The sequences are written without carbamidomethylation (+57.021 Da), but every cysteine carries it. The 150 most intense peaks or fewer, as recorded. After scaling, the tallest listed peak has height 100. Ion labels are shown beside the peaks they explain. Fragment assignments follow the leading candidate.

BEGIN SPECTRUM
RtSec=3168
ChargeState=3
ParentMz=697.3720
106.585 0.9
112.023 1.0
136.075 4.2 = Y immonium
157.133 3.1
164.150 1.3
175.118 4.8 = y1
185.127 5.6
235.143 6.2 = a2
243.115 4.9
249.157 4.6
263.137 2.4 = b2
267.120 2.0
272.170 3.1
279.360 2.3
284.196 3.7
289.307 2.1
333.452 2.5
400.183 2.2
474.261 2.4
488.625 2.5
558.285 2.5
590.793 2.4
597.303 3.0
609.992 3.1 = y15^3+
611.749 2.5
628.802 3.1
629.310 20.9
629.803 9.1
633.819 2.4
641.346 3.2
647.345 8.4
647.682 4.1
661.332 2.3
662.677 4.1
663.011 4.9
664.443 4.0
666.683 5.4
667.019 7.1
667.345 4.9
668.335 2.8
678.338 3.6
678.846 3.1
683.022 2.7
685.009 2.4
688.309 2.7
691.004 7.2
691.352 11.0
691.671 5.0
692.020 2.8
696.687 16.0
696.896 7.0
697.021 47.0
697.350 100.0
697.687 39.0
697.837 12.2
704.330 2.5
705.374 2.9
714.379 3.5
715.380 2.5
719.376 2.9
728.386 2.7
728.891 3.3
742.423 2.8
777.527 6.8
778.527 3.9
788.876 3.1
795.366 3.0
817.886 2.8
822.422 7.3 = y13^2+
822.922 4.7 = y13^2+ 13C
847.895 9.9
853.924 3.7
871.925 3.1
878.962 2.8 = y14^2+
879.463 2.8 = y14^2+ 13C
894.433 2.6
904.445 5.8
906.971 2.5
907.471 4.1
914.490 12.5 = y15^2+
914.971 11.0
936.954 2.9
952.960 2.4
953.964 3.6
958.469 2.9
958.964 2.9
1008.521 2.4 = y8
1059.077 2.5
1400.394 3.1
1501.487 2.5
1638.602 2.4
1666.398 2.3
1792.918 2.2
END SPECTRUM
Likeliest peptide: YVAICKPLHYVVIMNNR
Confidence in the match: 90%
Chemical formula: C95H152N26O23S2
Matched intensity: 9%
Measured neutral mass: 2089.094 Da
Order not fixed by the main ion series: Y1-V2, C5-H9, Y10-N16

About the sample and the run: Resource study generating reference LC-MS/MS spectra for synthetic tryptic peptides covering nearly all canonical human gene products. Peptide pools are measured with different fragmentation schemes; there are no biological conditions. Sample conditions: run type: standard. Dissociation method: HCD. No biological sample was used; the peptides were synthesised.